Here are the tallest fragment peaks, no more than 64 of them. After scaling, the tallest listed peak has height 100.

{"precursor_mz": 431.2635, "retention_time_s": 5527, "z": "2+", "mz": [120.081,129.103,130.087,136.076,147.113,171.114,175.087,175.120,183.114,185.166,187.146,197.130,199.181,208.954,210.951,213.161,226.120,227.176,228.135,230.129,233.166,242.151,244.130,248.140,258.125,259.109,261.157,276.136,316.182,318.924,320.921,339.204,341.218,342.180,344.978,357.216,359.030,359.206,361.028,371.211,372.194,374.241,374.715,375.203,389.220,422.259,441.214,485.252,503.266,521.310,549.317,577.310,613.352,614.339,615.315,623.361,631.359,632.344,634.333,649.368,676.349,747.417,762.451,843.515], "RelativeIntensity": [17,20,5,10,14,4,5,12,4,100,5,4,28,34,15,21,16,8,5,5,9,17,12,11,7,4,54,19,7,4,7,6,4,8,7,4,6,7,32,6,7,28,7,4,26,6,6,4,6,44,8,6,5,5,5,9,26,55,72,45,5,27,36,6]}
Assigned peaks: 120.081: imm(F) | 129.103: y_1-H2O | 130.087: y_1-NH3 | 147.113: y_1 | 185.166: a_2 | 213.161: b_2 | 228.135: int(LN) | 242.151: int(LQ) | 244.130: y_2-NH3 | 248.140: int(QF-CO) | 261.157: y_2 | 276.136: int(QF) | 341.218: b_3 | 357.216: y_3-NH3 | 374.241: y_3 | 375.203: int(FLN) | 389.220: int(LQF) | 422.259: p-H2O²⁺ | 503.266: int(QFLN) | 521.310: y_4 | 632.344: y_5-NH3 | 649.368: y_5 | 762.451: y_6
Best candidate: VLQFLNK
Reliability: 99%
PTMs: none
Elemental formula: C41H68N10O10
Calculated mass: 860.5120 Da
Share of listed intensity explained: 55%
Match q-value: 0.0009
From protein: Kynureninase (kynu-1, Q18026)
Protein positions: 21-27
Order not shown by the fragments: none

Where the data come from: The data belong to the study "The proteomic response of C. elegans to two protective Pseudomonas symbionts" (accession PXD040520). This one is from Caenorhabditis elegans. The proteins were cleaved with trypsin. Fragmentation: HCD; instrument: Orbitrap Fusion Lumos.